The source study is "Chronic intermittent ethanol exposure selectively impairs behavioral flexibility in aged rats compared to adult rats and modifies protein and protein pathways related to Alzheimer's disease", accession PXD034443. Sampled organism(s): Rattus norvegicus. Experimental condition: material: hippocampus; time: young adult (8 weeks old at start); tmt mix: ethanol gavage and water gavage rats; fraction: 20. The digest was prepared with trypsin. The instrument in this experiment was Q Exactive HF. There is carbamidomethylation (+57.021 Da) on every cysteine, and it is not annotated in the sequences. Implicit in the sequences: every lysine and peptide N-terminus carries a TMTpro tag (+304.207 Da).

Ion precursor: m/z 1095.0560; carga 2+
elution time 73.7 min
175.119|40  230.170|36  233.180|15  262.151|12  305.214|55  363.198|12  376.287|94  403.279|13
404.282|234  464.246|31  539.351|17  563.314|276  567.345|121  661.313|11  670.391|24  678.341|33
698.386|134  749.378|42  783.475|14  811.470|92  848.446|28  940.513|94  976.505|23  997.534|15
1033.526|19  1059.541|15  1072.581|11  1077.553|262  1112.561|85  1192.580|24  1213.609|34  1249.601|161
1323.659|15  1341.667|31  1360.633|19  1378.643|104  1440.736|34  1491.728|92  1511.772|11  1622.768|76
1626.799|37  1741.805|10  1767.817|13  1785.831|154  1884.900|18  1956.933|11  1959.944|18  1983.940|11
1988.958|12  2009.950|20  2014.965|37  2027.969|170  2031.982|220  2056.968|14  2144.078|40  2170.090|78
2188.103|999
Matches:
* VYMLEGDTQVADVTTSR, confident, 99%
PTMs: only the fixed ones
Theoretical neutral mass: 2188.1006 Da
Mass error: -1.5 ppm
Matched intensity: 59%
Bond coverage: 16 of 16
Protein match: Fatty acid synthase (Fasn, P12785)
Organism: Rattus norvegicus
Order taken from the database: none
Matched peaks:
ion	m/z
y1	175.119
y2	262.151
intact tag	305.214
y3	363.198
a1	376.287
b1	404.282
y4	464.246
a2	539.351
y5	563.314
b2	567.345
y6-NH3	661.313
a3	670.391
y6	678.341
b3	698.386
y7	749.378
a4	783.475
b4	811.470
y8	848.446
b5	940.513
y9	976.505
b6	997.534
y10-H2O	1059.541
y10	1077.553
b7	1112.561
y11	1192.580
b8	1213.609
y12	1249.601
b9-H2O	1323.659
b9	1341.667
y13-H2O	1360.633
y13	1378.643
b10	1440.736
y14	1491.728
b11	1511.772
y15	1622.768
b12	1626.799
y16-H2O	1767.817
y16	1785.831